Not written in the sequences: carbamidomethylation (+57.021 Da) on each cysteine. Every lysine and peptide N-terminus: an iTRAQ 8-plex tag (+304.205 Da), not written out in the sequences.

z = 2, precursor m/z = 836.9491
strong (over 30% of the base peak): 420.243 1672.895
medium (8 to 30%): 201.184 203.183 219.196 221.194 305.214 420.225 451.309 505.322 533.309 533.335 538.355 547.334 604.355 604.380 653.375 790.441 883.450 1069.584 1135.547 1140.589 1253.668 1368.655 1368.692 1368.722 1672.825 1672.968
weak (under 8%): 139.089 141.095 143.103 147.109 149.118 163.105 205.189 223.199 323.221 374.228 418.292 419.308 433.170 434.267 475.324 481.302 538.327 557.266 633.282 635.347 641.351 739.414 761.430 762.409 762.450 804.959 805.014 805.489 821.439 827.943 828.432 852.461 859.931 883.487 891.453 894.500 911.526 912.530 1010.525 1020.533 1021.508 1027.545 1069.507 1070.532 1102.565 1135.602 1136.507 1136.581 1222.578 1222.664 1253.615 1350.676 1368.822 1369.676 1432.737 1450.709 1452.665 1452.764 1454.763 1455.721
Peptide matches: {"DIAWTEDSK": "high"}
Modified residues: only the fixed ones
Chemical formula: C60[13C]14H117N17[15N]2O24
Monoisotopic mass: 1671.8929 Da
Mass error: -5.5 ppm
Share of listed intensity explained: 37%
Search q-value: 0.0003
Taxon: Felis catus
Assigned peaks: 538.36 y2, 653.38 y3, 883.45 y5, 1140.59 y7, 1253.67 y8, 420.24 b1, 604.36 b3, 790.44 b4, 1020.53 b6, 1135.55 b7, 1222.58 b8, 505.32 a2, 762.45 a4, 827.94 p-H2O²⁺, 828.43 p-NH3²⁺, 1672.90 p, 305.21 tag ion

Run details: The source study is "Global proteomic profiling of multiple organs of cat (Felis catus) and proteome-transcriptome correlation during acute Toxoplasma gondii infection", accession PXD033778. This sample is of Felis catus origin. Digestion: trypsin. The mass spectrometer used for acquisition was TripleTOF 5600.